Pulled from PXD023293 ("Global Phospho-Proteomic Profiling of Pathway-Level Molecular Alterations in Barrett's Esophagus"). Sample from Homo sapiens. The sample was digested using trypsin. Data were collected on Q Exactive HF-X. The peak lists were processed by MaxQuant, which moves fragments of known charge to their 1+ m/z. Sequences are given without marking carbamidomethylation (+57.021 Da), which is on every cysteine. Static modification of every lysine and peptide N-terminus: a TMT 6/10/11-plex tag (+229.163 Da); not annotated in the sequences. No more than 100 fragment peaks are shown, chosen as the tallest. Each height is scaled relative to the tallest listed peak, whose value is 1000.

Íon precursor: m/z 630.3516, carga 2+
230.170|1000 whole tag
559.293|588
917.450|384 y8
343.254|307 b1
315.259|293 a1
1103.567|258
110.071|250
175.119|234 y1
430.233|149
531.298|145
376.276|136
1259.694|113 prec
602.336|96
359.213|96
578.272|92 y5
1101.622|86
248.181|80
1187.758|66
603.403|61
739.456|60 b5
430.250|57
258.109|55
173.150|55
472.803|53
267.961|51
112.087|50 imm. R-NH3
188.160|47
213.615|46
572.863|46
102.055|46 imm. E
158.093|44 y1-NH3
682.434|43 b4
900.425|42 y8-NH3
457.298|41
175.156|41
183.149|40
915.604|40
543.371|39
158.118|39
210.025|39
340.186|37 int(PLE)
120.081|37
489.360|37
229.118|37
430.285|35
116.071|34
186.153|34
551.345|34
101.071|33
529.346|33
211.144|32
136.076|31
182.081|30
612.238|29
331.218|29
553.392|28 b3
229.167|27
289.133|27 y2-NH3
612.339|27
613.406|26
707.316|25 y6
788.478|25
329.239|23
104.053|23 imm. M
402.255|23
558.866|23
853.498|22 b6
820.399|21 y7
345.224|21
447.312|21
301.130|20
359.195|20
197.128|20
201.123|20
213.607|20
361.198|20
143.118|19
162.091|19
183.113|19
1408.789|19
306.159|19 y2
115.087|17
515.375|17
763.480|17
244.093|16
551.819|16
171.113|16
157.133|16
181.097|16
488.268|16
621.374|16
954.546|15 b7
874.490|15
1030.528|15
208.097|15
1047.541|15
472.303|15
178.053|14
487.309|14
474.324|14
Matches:
1. LPLEGNTMR, firm
Error: -1.6 ppm | Bond coverage: 8 of 8 | Source protein: Nidogen-1 (NID1, P14543) | Protein positions: 957-965 | Species: Homo sapiens | Order not shown by the fragments: none